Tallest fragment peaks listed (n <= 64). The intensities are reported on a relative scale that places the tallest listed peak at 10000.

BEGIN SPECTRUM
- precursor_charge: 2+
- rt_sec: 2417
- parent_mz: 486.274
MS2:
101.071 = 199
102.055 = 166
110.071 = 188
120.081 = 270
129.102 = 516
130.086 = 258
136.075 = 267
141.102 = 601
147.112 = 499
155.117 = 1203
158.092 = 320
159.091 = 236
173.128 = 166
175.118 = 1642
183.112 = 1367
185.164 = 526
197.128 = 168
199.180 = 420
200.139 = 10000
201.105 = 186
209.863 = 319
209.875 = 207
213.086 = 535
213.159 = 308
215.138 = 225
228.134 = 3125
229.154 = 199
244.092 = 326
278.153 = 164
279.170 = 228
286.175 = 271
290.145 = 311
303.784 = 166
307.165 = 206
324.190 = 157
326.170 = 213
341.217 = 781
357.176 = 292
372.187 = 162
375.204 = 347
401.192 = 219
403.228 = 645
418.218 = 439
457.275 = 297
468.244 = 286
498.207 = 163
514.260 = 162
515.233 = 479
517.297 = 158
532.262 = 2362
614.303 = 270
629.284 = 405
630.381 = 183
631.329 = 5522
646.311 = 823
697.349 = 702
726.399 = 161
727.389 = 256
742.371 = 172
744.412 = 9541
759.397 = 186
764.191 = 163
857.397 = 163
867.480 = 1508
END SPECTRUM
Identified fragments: 158.092 y1-NH3 | 159.091 immonium W | 175.118 y1 | 185.164 int(IV-CO) | 200.139 a2 | 213.159 int(IV) | 228.134 b2 | 324.190 b3-NH3 | 341.217 b3 | 401.192 y3-NH3 | 418.218 y3 | 515.233 y4-NH3 | 532.262 y4 | 614.303 y5-NH3 | 631.329 y5 | 727.389 y6-NH3 | 744.412 y6
Proposed sequence: NIIVNGWR (99%)
Molecular formula: C44H70N14O11
Calculated monoisotopic mass: 970.5348 Da
Share of listed intensity explained: 68%
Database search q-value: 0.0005
Protein: Mucin-5AC-like (LOC116293413, A0A6P8HLS4)
Neutral mass: 970.533 Da
Residues the ladder does not order: N1-I2, G6-W7

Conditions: The sample was sourced from Actinia fragacea. Cleavage enzyme: trypsin. The instrument in this experiment was Q Exactive HF; ions were fragmented by HCD.